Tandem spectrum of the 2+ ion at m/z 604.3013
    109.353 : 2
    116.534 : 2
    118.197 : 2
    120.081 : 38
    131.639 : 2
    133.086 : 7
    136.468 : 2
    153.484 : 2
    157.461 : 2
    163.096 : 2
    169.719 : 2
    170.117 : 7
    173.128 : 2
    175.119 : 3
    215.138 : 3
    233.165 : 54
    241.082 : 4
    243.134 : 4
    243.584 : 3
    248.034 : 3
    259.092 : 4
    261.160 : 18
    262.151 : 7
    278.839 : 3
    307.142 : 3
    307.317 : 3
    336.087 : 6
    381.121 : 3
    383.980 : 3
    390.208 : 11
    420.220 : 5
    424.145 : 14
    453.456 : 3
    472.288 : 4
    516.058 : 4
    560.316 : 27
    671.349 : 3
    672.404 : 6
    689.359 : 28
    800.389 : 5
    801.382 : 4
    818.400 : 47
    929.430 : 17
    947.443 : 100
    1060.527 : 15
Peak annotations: Imm-F = 120.081, y1 = 175.119, internal LE-CO = 215.138, a2 = 233.165, internal EE-H2O = 241.082, internal LE = 243.134, internal EE = 259.092, b2 = 261.160, y2 = 262.151, y5 = 560.316, y6-H2O = 671.349, y6 = 689.359, b7-H2O = 800.389, y7-NH3 = 801.382, b7 = 818.400, b8-NH3 = 929.430, y8 = 947.443, y9 = 1060.527
Candidate: FLEEEGLQSR (very high)
PTMs: none
Chemical formula: C52H82N14O19
Theoretical neutral mass: 1206.5881 Da
Backbone bonds with an ion: 7 of 9
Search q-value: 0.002
From protein: Pyruvate oxidase (spxB, Q54970)
Protein positions: 579-588
Order taken from the database: G6-L7

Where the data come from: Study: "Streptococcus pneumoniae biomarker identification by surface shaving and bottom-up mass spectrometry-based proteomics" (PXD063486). The sample was sourced from Streptococcus pneumoniae. The digest was prepared with trypsin.